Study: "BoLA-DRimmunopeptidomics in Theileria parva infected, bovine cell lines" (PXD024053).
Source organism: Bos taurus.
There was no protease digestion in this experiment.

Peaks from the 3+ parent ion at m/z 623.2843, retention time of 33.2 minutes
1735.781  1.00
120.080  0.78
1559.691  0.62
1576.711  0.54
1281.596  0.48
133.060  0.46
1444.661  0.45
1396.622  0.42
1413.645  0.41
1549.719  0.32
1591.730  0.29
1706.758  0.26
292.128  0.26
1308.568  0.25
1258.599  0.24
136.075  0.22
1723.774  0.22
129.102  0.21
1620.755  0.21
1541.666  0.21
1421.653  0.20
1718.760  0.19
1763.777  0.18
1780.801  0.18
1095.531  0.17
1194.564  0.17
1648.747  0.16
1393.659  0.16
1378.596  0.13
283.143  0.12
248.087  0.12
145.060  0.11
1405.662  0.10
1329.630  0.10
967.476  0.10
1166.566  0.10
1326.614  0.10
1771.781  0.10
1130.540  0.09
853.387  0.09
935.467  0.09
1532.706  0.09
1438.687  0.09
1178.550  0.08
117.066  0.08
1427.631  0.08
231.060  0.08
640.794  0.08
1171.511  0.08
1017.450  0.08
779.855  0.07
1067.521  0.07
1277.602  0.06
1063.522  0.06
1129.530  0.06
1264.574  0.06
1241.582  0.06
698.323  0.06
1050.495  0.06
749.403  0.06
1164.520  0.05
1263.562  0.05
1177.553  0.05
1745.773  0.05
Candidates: {"SGFYSMQKQNHLQADN": 0.99}
PTMs: none; Calculated monoisotopic mass: 1866.8319 Da; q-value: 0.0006; Protein's organism: Bos taurus; Order not shown by the fragments: M6-Q7, K8-N10
Assigned peaks: 133.060 y1 +N | 248.087 y2 +D | 1067.521 y9 | 1326.614 y11 +MQ | 1413.645 y12 +S | 1576.711 y13 +Y | 1723.774 y14 +F | 1780.801 y15 +G | 145.060 b2 +SG | 292.128 b3 +F | 1171.511 b10 | 1308.568 b11 +H | 1421.653 b12 +L | 1549.719 b13 +Q | 1620.755 b14 +A | 1735.781 b15 +D | 231.060 y2-NH3 | 1050.495 y9-NH3 | 1178.550 y10-NH3 | 1396.622 y12-NH3 | 698.323 y12-H2O++ | 1559.691 y13-NH3 | 779.855 y13-H2O++ | 1706.758 y14-NH3 | 853.387 y14-H2O++ | 1763.777 y15-NH3 | 1718.760 b15-NH3 | 117.066 a2 | 1393.659 a12 | 120.080 Imm-F | 136.075 Imm-Y